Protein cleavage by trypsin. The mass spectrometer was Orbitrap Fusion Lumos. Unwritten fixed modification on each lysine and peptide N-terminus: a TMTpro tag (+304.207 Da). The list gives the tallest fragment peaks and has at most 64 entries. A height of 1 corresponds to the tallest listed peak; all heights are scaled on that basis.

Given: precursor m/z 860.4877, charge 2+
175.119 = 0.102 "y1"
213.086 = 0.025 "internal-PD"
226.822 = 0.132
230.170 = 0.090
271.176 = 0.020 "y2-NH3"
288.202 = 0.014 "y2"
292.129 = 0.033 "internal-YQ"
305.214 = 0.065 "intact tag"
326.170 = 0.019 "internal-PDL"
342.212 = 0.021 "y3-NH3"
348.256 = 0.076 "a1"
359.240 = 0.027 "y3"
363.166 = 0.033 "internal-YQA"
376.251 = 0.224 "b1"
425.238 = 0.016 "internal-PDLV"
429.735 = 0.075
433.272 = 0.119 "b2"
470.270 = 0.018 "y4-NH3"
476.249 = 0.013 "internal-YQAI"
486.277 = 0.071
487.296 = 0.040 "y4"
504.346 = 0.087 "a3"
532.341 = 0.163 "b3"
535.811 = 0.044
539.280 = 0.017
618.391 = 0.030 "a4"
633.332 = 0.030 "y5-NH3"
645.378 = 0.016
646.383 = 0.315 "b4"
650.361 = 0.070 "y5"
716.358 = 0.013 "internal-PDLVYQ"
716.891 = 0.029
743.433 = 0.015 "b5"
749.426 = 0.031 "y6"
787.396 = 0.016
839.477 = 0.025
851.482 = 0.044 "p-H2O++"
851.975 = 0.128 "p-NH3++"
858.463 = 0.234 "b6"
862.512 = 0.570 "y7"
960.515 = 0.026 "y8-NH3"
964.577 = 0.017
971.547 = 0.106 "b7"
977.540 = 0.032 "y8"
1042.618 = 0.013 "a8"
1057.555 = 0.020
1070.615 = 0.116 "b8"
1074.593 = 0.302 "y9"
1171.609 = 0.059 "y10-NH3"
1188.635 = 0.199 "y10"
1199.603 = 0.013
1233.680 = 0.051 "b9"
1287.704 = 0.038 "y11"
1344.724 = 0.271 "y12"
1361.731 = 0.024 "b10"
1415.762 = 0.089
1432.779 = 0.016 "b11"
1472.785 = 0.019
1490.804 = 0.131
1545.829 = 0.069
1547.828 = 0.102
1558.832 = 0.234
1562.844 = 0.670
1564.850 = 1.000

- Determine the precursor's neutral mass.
  It comes to 1718.961 Da, via (m/z − 1.00728) × 2.

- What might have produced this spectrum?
  AGVNPDLVYQAIR - high

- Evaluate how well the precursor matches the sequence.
  The computed m/z is 860.4893; the error is therefore -1.8 ppm.

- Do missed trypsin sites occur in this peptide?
  The peptide contains none.

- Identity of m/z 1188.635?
  m/z 1188.635 is assigned as y10, that is, the last 10 residues (NPDLVYQAIR), charge 1+.

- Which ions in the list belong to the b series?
  b1, b2, b3, b4, b5, b6, b7, b8, b9, b10 and b11.